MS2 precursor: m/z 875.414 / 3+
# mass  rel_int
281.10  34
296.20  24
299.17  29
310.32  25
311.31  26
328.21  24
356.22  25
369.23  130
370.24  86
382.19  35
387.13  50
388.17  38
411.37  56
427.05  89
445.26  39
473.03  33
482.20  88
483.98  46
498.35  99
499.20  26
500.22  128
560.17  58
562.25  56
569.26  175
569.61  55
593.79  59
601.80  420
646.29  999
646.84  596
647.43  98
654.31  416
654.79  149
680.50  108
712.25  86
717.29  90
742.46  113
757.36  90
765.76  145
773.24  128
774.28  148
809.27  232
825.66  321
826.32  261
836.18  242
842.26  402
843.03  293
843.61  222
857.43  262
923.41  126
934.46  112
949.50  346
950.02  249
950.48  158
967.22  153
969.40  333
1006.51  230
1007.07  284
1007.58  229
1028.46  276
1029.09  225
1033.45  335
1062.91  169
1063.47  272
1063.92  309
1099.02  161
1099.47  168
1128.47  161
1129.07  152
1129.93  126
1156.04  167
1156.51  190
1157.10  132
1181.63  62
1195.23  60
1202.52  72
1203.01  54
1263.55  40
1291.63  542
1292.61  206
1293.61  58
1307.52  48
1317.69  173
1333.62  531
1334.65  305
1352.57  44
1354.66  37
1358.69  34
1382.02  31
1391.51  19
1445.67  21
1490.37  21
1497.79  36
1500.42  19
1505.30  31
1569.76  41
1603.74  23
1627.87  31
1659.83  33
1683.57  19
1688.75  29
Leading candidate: AAAAAAAAGM[Oxidation]PGQFMPPMFYGVMPPR - 45% / AAAAAAAAGMP[Oxidation]GQFMPPMFYGVMPPR - 40%
Positional isomers that this scan does not fully resolve.
Source protein: Polyadenylate-binding protein, cytoplasmic and nuclear (PAB1, P04147) | Position in protein: 424-449 | Taxon: Saccharomyces cerevisiae
Peak labels for the first candidate: a5 328.21, b5 356.22, y3 369.23, b6 427.05, y4-H2O 482.20, y8^2+ 483.98, b7 498.35, b7 isotope 499.20, y4 500.22, b8 569.26, b14^2+ 601.80, y11^2+ 646.29, b10 773.24, y8-NH3 949.50, y18^2+ 1028.46, b22^2+ 1062.91, y19^2+ 1063.92, y20^2+ 1099.47, b23^2+ 1128.47, b14 1202.52, y11 1291.63, y11 isotope 1292.61, b15 1333.62, b15 isotope 1334.65, y13 1569.76

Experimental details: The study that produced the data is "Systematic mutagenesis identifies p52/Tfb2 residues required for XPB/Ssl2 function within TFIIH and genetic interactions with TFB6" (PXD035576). The sample was prepared from Saccharomyces cerevisiae. Conditions of this sample: material: Rad3-protein A immunoprecipitate (TFIIH) from whole-cell extract; medium: CSM minus leucine; extract: IgG pull-down, TEV elution, trypsin digest. Protein digestion was performed with trypsin. Instrument | Orbitrap Eclipse. Fragment m/z values are accurate only to about 0.5.